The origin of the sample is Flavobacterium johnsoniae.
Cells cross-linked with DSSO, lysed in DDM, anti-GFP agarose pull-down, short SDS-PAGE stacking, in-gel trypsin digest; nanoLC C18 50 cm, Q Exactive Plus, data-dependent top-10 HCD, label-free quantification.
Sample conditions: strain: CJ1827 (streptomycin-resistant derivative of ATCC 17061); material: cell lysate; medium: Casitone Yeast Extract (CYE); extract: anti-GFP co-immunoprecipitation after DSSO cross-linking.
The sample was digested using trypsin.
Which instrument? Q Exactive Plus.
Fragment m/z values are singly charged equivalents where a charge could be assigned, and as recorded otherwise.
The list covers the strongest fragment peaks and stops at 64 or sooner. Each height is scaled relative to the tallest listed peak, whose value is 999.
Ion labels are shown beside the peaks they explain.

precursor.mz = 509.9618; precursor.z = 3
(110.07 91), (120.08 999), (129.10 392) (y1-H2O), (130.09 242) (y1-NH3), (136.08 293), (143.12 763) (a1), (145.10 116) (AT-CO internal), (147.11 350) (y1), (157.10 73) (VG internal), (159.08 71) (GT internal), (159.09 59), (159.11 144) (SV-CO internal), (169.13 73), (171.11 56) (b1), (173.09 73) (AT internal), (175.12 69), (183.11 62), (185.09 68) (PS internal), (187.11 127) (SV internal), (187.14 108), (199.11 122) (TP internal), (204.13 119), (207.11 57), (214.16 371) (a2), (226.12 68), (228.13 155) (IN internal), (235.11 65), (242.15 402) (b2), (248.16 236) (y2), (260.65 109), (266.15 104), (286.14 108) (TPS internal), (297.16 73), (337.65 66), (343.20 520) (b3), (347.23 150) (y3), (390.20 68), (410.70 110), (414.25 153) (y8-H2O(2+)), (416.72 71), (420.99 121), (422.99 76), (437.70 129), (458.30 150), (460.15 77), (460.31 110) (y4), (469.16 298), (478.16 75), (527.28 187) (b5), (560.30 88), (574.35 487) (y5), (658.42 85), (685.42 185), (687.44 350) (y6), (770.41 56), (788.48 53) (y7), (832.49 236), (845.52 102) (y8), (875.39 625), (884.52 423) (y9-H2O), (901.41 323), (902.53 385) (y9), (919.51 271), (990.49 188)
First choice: (+57.02)-LATPSVGGTINIVTK (fairly high, 90%)
Elemental formula: C67H118N18O22; Cleavages seen: 13 of 14; Residues whose order the peaks leave open: P4-S5